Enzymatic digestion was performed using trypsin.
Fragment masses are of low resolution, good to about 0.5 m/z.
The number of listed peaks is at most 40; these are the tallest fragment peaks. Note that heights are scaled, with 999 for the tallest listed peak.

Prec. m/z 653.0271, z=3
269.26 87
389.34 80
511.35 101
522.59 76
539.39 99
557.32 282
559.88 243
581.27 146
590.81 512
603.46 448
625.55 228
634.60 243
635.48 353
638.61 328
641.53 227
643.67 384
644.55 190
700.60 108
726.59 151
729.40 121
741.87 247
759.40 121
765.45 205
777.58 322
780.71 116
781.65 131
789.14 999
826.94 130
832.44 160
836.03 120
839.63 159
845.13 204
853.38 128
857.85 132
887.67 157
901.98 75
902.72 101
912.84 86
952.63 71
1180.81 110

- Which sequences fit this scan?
  AHAPSIVTPMIITNLENK[+8.0142]
Confidence: 99%

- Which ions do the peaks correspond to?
  269.26 is y2; 389.34 is b8++; 511.35 is y4; 559.88 is b11++; 590.81 is y10++; 625.55 is y5; 641.53 is y11++; 726.59 is y6; 777.58 is b8; 780.71 is b15++; 839.63 is y7; 845.13 is b16++; 901.98 is b17++; 952.63 is y8; 1180.81 is y10

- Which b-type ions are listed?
  b8, b11, b15, b16 and b17.